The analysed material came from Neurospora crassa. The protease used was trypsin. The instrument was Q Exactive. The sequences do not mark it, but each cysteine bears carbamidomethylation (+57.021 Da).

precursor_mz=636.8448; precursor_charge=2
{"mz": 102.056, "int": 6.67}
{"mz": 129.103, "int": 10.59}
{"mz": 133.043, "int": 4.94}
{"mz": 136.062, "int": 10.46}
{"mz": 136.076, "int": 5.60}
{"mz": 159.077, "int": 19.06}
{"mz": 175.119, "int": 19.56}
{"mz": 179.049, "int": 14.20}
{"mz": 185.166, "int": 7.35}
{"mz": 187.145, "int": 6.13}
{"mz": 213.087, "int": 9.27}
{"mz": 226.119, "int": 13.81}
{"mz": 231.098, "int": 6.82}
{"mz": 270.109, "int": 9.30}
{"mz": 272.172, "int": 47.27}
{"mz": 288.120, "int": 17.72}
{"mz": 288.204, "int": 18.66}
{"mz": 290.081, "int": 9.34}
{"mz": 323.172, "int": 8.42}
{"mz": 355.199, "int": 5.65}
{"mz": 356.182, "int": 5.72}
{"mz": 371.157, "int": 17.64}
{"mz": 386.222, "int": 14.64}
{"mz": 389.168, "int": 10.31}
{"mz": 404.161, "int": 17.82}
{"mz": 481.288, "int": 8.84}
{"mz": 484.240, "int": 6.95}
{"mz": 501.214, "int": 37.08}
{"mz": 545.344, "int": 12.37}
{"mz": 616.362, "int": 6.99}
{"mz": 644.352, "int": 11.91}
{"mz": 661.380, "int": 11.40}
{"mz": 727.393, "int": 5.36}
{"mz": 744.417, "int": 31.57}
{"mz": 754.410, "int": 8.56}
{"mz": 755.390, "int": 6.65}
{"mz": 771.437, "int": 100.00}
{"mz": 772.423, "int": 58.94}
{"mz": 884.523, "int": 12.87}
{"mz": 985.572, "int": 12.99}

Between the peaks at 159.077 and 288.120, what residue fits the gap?
Gap 129.043: glutamate (E), residue mass 129.043.

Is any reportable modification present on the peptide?
No, none.

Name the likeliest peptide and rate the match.
TGETLPEKELR [near certain]

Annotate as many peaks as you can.
175.119 → y1 +R
288.204 → y2 +L
545.344 → y4 +KE
771.437 → y6 +PE
386.222 → y6^2
884.523 → y7 +L
985.572 → y8 +T
159.077 → b2 +TG
288.120 → b3 +E
389.168 → b4 +T
754.410 → y6-17
270.109 → b3-18
371.157 → b4-18
484.240 → b5-18
213.087 → internal ET-18
231.098 → internal ET
355.199 → internal PEK
102.056 → immonium E

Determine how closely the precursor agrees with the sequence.
The deviation from the calculated m/z of 636.8433 is +2.3 ppm.

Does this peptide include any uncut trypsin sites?
The peptide has 1, after K8.

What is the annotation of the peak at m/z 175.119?
The m/z 175.119 peak is y1, meaning the last residue (R), charge 1+.